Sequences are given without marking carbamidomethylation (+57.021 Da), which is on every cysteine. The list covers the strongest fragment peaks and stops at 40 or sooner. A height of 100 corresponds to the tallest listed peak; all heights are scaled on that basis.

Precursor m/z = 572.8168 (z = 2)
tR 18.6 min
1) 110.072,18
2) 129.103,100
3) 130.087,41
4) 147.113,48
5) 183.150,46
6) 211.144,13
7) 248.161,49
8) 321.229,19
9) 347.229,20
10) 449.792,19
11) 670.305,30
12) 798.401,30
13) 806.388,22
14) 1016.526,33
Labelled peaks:
- 147.113: y1
- 248.161: y2
- 347.229: y3
- 806.388: y7
- 1016.526: y9
- 798.401: b7
- 129.103: y1-H2O
- 130.087: y1-NH3
- 321.229: b3-H2O
- 183.150: internal-PL-CO
- 211.144: internal-PL
- 670.305: internal-PLNTED
Call: KPLNTEDVTK (99%)
Modifications: none
Chemical formula: C49H85N13O18
Matched intensity: 92%
Bond coverage: 5 of 9
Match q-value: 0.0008
Protein's organism: Equus caballus

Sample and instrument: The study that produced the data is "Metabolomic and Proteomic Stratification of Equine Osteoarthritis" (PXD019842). organism=Equus caballus. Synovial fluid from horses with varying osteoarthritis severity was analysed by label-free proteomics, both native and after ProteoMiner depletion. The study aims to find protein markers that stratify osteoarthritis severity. The sample: material: synovial fluid; extract: native (no depletion). Cleavage enzyme: trypsin. Instrument of acquisition: Q Exactive.